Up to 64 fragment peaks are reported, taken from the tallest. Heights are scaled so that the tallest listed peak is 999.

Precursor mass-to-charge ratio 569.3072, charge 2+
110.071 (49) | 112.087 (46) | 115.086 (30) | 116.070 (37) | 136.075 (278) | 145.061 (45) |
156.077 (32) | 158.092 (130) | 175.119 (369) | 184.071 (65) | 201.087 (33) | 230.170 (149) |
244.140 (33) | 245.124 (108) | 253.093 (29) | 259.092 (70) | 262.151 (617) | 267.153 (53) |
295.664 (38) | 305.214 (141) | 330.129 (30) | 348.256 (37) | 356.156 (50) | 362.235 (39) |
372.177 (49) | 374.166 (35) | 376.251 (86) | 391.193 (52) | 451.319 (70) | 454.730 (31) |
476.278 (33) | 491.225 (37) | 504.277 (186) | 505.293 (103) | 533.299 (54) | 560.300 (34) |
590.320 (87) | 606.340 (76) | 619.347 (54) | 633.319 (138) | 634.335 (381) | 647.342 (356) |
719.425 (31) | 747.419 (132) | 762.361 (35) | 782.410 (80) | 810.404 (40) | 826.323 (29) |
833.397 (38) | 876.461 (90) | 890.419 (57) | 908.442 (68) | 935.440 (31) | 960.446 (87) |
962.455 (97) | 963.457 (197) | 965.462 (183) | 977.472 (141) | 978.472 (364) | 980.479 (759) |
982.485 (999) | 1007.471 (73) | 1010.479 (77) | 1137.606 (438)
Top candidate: (tmtpro)-AEEIESR
Conf.: 95%
Molecular formula: C41[13C]7H81N11[15N]2O18 | Theoretical neutral mass: 1136.5998 Da | Mass error: +0.0 ppm | Order not fixed by the main ion series: none
Annotation: 112.087 = Imm-R-NH3 | 158.092 = y1-NH3 | 175.119 = y1 | 244.140 = y2-H2O | 245.124 = y2-NH3 | 262.151 = y2 | 305.214 = intact tag | 348.256 = a1 | 372.177 = int(EEI) | 374.166 = y3-NH3 | 376.251 = b1 | 391.193 = y3 | 504.277 = y4 | 505.293 = b2 | 560.300 = prec-H2O²⁺ | 606.340 = a3 | 633.319 = y5 | 634.335 = b3 | 719.425 = a4 | 747.419 = b4 | 762.361 = y6 | 876.461 = b5 | 1137.606 = prec

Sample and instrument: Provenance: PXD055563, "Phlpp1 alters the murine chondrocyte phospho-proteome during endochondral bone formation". The material is from Mus musculus. Recorded for this sample: material: chondrocytes; extract: total protein (unenriched); fraction: 05. enzyme=trypsin. What were the spectra measured on? Orbitrap Fusion Lumos.